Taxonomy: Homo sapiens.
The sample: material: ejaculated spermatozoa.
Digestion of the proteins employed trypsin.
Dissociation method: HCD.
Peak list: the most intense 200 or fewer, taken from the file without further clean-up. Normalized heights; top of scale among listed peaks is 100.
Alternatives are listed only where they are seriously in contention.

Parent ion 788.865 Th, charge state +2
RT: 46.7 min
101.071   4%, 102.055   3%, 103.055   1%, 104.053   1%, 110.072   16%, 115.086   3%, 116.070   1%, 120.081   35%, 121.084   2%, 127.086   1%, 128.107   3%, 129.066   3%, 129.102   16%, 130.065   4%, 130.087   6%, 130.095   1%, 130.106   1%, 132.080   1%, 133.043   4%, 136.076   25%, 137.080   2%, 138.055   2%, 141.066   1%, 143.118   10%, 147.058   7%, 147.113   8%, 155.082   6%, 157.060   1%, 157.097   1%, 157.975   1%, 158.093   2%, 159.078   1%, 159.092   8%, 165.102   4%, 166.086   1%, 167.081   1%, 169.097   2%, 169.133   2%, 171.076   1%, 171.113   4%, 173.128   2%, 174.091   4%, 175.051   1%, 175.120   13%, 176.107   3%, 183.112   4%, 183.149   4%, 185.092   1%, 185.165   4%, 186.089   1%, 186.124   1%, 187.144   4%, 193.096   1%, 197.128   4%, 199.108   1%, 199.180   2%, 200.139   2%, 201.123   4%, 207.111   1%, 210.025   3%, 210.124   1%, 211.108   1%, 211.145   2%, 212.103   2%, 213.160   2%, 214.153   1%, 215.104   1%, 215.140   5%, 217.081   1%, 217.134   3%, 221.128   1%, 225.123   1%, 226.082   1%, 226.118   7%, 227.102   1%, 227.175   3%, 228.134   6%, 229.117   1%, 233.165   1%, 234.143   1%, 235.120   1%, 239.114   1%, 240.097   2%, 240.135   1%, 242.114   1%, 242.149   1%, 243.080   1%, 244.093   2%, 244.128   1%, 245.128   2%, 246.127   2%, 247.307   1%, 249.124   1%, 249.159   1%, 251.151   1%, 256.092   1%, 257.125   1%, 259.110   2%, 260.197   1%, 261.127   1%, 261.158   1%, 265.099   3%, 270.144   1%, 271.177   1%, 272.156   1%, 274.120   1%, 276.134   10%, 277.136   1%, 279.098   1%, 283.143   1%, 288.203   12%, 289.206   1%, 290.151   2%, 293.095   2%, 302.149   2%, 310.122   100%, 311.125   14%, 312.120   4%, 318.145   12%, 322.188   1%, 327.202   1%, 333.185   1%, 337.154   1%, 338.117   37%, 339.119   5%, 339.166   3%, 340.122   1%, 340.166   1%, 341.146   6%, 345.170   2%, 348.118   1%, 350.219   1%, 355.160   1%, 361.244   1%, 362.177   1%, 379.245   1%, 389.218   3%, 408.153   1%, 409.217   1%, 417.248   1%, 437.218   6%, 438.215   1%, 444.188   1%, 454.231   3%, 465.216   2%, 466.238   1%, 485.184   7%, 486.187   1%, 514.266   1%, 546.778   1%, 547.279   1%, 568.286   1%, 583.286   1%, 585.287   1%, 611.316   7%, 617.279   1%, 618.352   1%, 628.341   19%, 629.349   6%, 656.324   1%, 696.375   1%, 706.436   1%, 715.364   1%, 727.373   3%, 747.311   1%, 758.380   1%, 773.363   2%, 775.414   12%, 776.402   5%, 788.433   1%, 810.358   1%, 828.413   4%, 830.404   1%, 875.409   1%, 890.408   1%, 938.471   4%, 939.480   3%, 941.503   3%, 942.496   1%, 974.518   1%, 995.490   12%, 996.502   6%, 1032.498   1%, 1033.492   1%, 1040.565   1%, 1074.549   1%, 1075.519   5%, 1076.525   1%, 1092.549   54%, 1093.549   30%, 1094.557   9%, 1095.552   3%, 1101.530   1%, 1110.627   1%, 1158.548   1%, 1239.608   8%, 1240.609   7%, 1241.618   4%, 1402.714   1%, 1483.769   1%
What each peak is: 175.12: y1+, 288.20: y2+, 417.25: y3+, 628.34: y5+, 775.41: y6+, 938.47: y7+, 995.49: y8+, 1092.55: y9+, 546.78: y9++, 1239.61: y10+, 175.05: b1+, 338.12: b2+, 485.18: b3+, 158.09: y1-NH3+, 271.18: y2-NH3+, 514.27: y4-NH3+, 611.32: y5-NH3+, 758.38: y6-NH3+, 1074.55: y9-H2O+, 1075.52: y9-NH3+, 147.06: a1+, 310.12: a2+, 127.09: internal-PG-CO, 155.08: internal-PG, 212.10: internal-PN, 217.13: internal-FP-CO, 226.08: internal-NE-H2O, 244.09: internal-NE, 245.13: internal-FP, 302.15: internal-FPG, 318.15: internal-PGY, 341.15: internal-PNE, 454.23: internal-PNEL, 465.22: internal-YFPG, 102.06: immonium E, 104.05: immonium M, 120.08: immonium F, 136.08: immonium Y, 121.08: immonium F isotope, 137.08: immonium Y isotope, 289.21: y2+ isotope, 311.13: a2+ isotope, 339.12: b2+ isotope, 340.12: b2+ 2nd isotope, 486.19: b3+ isotope, 547.28: y9++ isotope, 629.35: y5+ isotope, 939.48: y7+ isotope, 1076.53: y9-NH3+ isotope, 1093.55: y9+ isotope, 1094.56: y9+ 2nd isotope, 1095.55: y9+ 3rd isotope, 1240.61: y10+ isotope, 1241.62: y10+ 2nd isotope
Peptide call: (carb)-MYFPGYFPNELR
P(correct): 0.99
Modified residues: carbamylation on the N-terminus; Molecular formula: C75H101N17O19S; Monoisotopic mass: 1575.7180 Da; Backbone bonds with an ion: 10 of 11; Neutral mass: 1575.715 Da; Residues whose order the peaks leave open: P8-N9